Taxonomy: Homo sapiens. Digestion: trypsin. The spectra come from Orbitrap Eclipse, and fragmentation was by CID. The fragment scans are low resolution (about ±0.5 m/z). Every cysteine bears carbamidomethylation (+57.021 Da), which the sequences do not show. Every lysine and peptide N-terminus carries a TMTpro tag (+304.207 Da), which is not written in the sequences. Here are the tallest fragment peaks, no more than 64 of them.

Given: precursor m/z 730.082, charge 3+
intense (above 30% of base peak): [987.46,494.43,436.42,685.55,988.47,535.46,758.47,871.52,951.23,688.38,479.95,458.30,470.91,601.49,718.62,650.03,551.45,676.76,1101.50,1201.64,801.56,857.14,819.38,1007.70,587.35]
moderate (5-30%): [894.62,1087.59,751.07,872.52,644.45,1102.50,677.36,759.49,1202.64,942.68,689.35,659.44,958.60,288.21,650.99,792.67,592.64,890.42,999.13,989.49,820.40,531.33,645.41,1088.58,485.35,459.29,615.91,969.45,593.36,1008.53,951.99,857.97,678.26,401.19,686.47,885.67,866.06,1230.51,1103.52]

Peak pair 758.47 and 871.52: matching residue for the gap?
Subtraction gives 113.05, which matches the residue mass of leucine or isoleucine (L/I) (113.08).

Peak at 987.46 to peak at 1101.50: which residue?
Between the peaks lies a gap of 114.04, matching asparagine (N), for which the residue mass is 114.04.

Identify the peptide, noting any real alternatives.
LLLNLSENPAMTEGLLR
Assignment confidence: firm, 99%

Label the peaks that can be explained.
{"987.46": "y9", "494.43": "y9(2+)", "685.55": "b10(2+)", "988.47": "y9 isotope", "758.47": "b4", "871.52": "b5", "951.23": "b15(2+)", "688.38": "y6", "458.30": "y4", "601.49": "b8(2+)", "650.03": "b9(2+)", "551.45": "y10(2+)", "1101.50": "y10", "1201.64": "b8", "801.56": "b12(2+)", "857.14": "b13-18(2+)", "819.38": "y7", "1007.70": "b16(2+)", "587.35": "y5", "894.62": "b14(2+)", "1087.59": "b7", "751.07": "b11(2+)", "872.52": "b5 isotope", "644.45": "b3", "1102.50": "y10 isotope", "759.49": "b4 isotope", "1202.64": "b8 isotope", "689.35": "y6 isotope", "659.44": "y12(2+)", "958.60": "b6", "288.21": "y2", "890.42": "y8", "820.40": "y7 isotope", "531.33": "b2", "645.41": "b3 isotope", "1088.58": "b7 isotope", "485.35": "y9-18(2+)", "459.29": "y4 isotope", "615.91": "y11(2+)", "969.45": "y9-18", "401.19": "y3", "885.67": "b14-18(2+) or y16(2+)", "866.06": "b13(2+)", "1230.51": "y11"}

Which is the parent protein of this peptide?
Armadillo repeat-containing protein 10 (ARMC10, Q8N2F6), residues 241 to 257.